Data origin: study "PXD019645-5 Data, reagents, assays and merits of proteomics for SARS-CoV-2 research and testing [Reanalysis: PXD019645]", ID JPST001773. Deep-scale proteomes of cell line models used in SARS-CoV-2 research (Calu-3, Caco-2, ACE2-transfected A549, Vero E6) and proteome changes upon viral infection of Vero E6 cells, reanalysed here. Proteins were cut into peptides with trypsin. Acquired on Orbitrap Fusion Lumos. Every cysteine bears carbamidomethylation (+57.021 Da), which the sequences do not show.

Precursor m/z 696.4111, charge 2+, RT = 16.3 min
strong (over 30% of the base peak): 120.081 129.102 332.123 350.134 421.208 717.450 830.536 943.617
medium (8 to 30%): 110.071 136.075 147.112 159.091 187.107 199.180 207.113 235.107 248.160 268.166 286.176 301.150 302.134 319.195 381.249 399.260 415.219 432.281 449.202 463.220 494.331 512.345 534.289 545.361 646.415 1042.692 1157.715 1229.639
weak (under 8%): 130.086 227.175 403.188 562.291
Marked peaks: immonium F (120.081), y1-H2O (129.102), y1-NH3 (130.086), y1 (147.112), internal-IL-CO (199.180), a2 (207.113), internal-IL (227.175), b2 (235.107), y2 (248.160), internal-LAT-H2O (268.166), internal-LAT (286.176), internal-SDV (302.134), y3 (319.195), b3-H2O (332.123), b3 (350.134), internal-ILAT (399.260), internal-SDVI (415.219), a4 (421.208), y4 (432.281), b4 (449.202), a5 (534.289), y5 (545.361), b5 (562.291), y6 (646.415), y7 (717.450), y8 (830.536), y9 (943.617), y10 (1042.692), y11 (1157.715)
Candidate: FSDVILATILATK
Match probability: 0.99
Modifications: none
Elemental formula: C65H110N14O19
Theoretical neutral mass: 1390.8072 Da
Error: +0.3 ppm
Explained intensity: 87%
Backbone bonds with an ion: 11 of 12
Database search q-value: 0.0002
Residues the ladder does not order: F1-S2